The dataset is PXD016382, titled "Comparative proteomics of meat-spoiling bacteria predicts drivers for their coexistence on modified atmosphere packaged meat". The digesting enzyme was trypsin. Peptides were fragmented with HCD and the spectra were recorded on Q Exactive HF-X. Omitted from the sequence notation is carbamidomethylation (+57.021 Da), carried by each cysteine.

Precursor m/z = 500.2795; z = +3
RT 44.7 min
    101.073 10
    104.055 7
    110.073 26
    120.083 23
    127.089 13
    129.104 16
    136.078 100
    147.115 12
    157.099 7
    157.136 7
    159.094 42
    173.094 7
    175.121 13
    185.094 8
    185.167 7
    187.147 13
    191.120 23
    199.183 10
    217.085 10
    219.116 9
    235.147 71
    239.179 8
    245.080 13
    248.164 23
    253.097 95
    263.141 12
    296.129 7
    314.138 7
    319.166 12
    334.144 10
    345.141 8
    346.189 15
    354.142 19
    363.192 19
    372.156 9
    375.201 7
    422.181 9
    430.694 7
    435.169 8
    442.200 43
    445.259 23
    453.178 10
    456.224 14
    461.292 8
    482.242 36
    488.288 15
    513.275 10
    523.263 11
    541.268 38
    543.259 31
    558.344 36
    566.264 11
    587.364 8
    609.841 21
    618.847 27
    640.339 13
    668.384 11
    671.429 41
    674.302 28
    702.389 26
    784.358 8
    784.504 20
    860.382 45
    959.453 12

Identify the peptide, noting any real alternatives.
YVEADHLIIVGNR - 99%

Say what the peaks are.
175.121 is y1 | 346.189 is y3 | 445.259 is y4 | 558.344 is y5 | 671.429 is y6 | 461.292 is y8++ | 618.847 is y11++ | 668.384 is y12++ | 263.141 is b2 | 609.841 is y11-H2O++ | 235.147 is a2 | 453.178 is int(EADH) | 110.073 is H immonium | 136.078 is Y immonium

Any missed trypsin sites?
None.

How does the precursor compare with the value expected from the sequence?
Error +15.1 ppm vs. calculated m/z 500.2719.

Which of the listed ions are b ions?
b2.